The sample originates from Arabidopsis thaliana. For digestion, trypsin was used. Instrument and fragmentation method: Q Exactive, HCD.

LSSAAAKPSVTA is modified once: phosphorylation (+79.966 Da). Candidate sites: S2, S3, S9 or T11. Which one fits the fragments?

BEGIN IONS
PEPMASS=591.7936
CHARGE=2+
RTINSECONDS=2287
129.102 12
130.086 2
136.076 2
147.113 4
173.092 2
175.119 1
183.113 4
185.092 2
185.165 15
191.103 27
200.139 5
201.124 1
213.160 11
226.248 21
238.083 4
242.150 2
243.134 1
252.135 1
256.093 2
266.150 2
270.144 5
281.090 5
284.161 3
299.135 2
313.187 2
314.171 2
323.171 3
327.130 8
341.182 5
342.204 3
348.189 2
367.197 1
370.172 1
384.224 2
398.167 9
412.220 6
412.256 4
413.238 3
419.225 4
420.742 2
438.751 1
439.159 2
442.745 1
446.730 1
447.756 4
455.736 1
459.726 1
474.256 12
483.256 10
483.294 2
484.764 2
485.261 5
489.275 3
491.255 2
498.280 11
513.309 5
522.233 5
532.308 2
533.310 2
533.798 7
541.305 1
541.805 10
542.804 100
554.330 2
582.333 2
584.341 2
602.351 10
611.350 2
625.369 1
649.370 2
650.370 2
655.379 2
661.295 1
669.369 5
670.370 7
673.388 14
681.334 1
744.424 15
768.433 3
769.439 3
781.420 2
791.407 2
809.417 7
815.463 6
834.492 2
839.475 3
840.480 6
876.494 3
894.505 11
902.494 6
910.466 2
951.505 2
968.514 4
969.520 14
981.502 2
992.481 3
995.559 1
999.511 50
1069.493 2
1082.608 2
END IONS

It is on S2, making the peptide LS(ph)SAAAKPSVTA. b2 at 281.090 and y10 at 902.494 will fit S2 but will not fit S3. The evidence from y5 at 474.256, y7 at 673.388 and y8 at 744.424 fits S2 and not S9. y2 at 191.103, y7 at 673.388 and y8 at 744.424: consistent with S2, not with T11.

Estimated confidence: 0.95
Ion assignments:
191.103,y2
474.256,y5
602.351,y6
673.388,y7
744.424,y8
815.463,y9
902.494,y10
1069.493,y11
281.090,b2
439.159,b4
992.481,b10
173.092,y2-H2O
584.341,y6-H2O
655.379,y7-H2O
442.745,y10-H2O 2+
183.113,b2-H3PO4
270.144,b3-H3PO4
341.182,b4-H3PO4
412.220,b5-H3PO4
483.256,b6-H3PO4
611.350,b7-H3PO4
894.505,b10-H3PO4
447.756,b10-H3PO4 2+
995.559,b11-H3PO4
498.280,b11-H3PO4 2+
542.804,precursor-H3PO4 2+
185.092,internal-PS
200.139,internal-AK
201.124,internal-VT
266.150,internal-PSV-H2O
284.161,internal-PSV
313.187,internal-KPS
384.224,internal-AKPS
412.256,internal-KPSV
Probably mixed in: VLEAVHIASNK (2+, m/z 590.84): y1 147.113, b2 213.160, b3 342.204, y3 348.189, b4 413.238, y4 419.225, y5 532.308, b6 649.370, y6 669.369, y7 768.433, y8 839.475, y9 968.514